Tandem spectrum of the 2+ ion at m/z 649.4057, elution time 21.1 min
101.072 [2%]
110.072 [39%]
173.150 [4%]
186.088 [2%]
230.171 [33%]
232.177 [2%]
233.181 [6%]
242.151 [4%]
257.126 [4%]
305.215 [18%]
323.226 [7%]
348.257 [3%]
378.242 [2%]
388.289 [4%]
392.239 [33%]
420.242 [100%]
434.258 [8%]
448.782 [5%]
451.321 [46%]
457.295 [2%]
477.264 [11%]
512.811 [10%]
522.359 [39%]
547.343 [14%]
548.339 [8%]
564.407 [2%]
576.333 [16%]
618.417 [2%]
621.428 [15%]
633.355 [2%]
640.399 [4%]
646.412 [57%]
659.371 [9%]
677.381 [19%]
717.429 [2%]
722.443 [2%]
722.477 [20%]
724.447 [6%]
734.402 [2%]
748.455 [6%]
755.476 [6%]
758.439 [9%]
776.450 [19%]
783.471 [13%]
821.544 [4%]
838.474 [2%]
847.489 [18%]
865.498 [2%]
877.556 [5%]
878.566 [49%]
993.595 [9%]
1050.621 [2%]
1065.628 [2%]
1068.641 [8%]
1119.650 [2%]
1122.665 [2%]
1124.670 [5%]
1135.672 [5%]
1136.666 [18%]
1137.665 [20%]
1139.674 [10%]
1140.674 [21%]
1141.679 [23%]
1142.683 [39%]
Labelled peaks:
* 451.321 = y1 +K(+304.21)
* 522.359 = y2 +A
* 621.428 = y3 +V
* 722.477 = y4 +T
* 821.544 = y5 +V
* 878.566 = y6 +G
* 420.242 = b1 +(+304.21)-D
* 477.264 = b2 +G
* 576.333 = b3 +V
* 677.381 = b4 +T
* 776.450 = b5 +V
* 847.489 = b6 +A
* 659.371 = b4-H2O
* 758.439 = b5-H2O
* 548.339 = a3
* 748.455 = a5
* 640.399 = p-H2O 2+
* 305.215 = intact tag
Plausible peptides:
* (+304.21)-DGVTVAK(+304.21) [0.99]
Calculated monoisotopic mass: 1296.7898 Da | Mass error: +5.4 ppm | Matched intensity: 48% | Bond coverage: 6 of 6 | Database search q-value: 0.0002 | Protein match: 60 kDa heat shock protein, mitochondrial (Hspd1, P63038) | Location: 76-82 | Species: Mus musculus

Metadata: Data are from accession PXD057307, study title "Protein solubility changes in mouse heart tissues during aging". Source species: Mus musculus. Sample conditions: material: heart tissue; fraction: 31. Enzymatic digestion was performed using trypsin. Spectra were recorded on Q Exactive HF using HCD fragmentation.